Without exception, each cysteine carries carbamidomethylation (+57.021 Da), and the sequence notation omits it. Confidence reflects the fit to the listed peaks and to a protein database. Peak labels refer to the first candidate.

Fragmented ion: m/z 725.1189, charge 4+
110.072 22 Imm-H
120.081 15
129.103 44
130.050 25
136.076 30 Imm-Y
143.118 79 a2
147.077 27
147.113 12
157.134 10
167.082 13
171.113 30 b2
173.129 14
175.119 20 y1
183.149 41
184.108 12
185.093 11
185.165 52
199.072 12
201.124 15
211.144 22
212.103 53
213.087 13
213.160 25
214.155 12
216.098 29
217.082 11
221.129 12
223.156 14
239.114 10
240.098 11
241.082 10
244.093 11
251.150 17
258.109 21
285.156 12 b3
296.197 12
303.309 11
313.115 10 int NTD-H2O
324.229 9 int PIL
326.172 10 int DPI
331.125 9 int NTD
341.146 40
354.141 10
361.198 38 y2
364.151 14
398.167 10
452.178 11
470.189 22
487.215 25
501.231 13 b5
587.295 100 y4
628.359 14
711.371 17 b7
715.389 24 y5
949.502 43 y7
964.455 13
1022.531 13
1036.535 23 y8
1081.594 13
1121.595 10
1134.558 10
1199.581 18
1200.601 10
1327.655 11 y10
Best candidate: AVNTDPILSETTSLQQYSPHKPEWR 99%
Molecular formula: C128H197N35O42
Theoretical neutral mass: 2896.4355 Da
Share of listed intensity explained: 38%
Bond coverage: 11 of 24
Protein: Uncharacterized protein C11orf16 homolog (D7h11orf16, Q9JJR6)
Protein positions: 362-386
Species: Mus musculus
Residues whose order the peaks leave open: A1-V2, T4-D5, P6-I7, L8-Q15, Q16-Y17, P19-H20, P22-E23

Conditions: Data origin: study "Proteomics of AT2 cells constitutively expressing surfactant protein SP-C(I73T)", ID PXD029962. Sample origin: Mus musculus. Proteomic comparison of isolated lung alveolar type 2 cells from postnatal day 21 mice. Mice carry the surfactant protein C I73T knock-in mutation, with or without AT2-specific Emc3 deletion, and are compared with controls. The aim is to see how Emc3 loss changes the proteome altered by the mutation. AT2 cells isolated, proteins extracted by MPLEx, reduced, alkylated, trypsin digested, C18 desalted; nanoLC (70 cm C18) on Q Exactive HF-X, data-dependent HCD, label-free. Recorded for this sample: strain: C57BL/6J; material: isolated lung alveolar type 2 cells; genotype: Sftpc I73T knock-in (I73T/CreERT). Cleavage enzyme: trypsin. Fragmentation method: HCD.